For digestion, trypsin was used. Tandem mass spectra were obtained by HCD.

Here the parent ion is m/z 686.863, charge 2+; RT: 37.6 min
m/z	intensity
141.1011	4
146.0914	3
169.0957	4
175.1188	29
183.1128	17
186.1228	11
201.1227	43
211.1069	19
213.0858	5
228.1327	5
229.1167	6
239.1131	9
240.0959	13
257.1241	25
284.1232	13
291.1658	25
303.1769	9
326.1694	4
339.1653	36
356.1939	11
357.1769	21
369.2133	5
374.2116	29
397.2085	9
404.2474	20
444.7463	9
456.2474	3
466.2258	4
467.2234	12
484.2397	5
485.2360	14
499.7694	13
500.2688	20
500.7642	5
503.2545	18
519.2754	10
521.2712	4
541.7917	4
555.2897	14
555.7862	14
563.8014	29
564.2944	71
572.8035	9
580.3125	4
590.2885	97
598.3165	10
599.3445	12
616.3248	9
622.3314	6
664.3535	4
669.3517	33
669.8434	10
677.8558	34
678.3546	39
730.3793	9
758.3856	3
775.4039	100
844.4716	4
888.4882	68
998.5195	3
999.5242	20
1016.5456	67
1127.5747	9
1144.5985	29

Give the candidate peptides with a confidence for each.
EVQQLK(cam)SEAQR - probable

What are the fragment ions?
m/z 175.12: y1
m/z 201.12: a2
m/z 211.11: b2-H2O
m/z 228.13: VQ internal
m/z 229.12: b2
m/z 257.12: QQ internal
m/z 303.18: y2
m/z 339.17: b3-H2O
m/z 356.19: VQQ internal
m/z 357.18: b3
m/z 374.21: y3
m/z 444.75: y7²⁺
m/z 467.22: b4-H2O
m/z 485.24: b4
m/z 499.77: y8-H2O²⁺
m/z 503.25: y4
m/z 563.80: y9-H2O²⁺
m/z 564.29: y9-NH3²⁺
m/z 572.80: y9²⁺
m/z 580.31: b5-H2O
m/z 590.29: y5
m/z 598.32: b5
m/z 622.33: y10²⁺
m/z 677.86: precursor-H2O²⁺
m/z 678.35: precursor-NH3²⁺
m/z 758.39: y6-NH3
m/z 775.40: y6
m/z 888.49: y7
m/z 998.52: y8-H2O
m/z 999.52: b8
m/z 1016.55: y8
m/z 1127.57: y9-NH3
m/z 1144.60: y9

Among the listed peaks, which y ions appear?
y1, y2, y3, y4, y5, y6, y7, y8, y9 and y10.

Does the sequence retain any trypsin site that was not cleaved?
No site was missed.